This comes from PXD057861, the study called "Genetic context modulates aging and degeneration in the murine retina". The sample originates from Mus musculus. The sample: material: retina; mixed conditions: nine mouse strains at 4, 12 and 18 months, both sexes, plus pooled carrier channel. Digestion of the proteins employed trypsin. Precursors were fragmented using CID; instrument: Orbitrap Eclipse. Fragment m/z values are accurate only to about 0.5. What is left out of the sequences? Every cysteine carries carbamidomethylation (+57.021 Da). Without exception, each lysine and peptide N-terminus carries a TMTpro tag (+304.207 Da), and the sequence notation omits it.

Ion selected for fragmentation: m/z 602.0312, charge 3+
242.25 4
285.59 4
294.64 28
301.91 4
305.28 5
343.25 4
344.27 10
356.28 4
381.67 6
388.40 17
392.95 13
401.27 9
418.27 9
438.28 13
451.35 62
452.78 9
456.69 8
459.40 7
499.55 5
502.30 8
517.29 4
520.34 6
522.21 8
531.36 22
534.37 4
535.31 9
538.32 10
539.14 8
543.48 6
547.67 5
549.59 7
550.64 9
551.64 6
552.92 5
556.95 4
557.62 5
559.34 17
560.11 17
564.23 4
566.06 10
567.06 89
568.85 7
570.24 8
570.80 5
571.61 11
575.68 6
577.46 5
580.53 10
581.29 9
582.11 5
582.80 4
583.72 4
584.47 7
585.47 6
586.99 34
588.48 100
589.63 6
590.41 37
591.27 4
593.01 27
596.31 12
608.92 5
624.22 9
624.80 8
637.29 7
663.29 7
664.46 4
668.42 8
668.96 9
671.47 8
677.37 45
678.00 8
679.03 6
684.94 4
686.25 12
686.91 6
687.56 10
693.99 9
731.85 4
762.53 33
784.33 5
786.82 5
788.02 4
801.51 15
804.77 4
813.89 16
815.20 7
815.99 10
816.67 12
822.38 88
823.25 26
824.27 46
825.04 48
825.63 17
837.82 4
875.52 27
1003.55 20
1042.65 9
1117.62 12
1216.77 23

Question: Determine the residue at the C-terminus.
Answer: K, that is, lysine.

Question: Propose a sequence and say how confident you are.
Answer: LLACLQNVHK
Certainty: almost certain

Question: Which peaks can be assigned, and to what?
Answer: 588.48 is y2; 451.35 is y1; 677.37 is b9++; 762.53 is b4; 875.52 is b5; 1216.77 is b8; 531.36 is b2; 1003.55 is b6; 559.34 is b7++; 801.51 is y4; 438.28 is b5++; 1117.62 is b7; 596.31 is precursor-H2O+++; 687.56 is y3; 344.27 is y3++; 1042.65 is y6; 693.99 is y9++; 401.27 is y4++; 418.27 is b1; 522.21 is y6++; 502.30 is b6++; 637.29 is y8++; 584.47 is b3-H2O; 589.63 is y2 13C; 608.92 is b8++

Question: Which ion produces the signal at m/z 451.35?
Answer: m/z: 451.35 | Ion: y1 | Description: the last residue (K), charge 1+

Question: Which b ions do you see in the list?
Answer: b1, b2, b4, b5, b6, b7, b8 and b9.